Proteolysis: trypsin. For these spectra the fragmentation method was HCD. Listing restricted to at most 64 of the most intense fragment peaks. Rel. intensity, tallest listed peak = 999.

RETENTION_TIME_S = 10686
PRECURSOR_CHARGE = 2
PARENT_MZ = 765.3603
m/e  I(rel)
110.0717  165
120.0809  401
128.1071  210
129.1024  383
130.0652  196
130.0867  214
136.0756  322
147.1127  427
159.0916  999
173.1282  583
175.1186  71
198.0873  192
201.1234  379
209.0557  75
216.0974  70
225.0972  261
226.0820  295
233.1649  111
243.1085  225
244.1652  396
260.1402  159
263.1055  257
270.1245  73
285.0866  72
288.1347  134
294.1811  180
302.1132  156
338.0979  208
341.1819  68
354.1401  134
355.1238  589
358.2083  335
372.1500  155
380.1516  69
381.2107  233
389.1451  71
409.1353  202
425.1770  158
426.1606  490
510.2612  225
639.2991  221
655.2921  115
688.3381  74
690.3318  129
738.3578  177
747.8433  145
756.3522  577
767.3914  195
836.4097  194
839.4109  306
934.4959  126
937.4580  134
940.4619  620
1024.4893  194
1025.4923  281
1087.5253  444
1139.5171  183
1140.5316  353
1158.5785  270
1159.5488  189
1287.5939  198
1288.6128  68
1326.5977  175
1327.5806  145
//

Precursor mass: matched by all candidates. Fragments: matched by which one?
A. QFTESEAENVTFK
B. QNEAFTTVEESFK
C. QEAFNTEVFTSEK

B.

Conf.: confident
Fragment matches: 940.4619 y8 | 355.1238 b3-NH3 | 173.1282 internal TV-CO | 756.3522 precursor-H2O²⁺ | 426.1606 b4-NH3 | 1087.5253 y9 | 147.1127 y1 | 120.0809 Imm-F | 129.1024 y1-H2O | 201.1234 internal TV | 839.4109 y7 | 226.0820 b2-NH3 | 1158.5785 y10 | 225.0972 b2-H2O | 381.2107 y3 | 510.2612 y4 | 243.1085 b2 | 639.2991 y5 | 130.0867 y1-NH3 | 1287.5939 y11 | 294.1811 y2 | 738.3578 y6 | 425.1770 b4-H2O | 372.1500 b3 | 354.1401 b3-H2O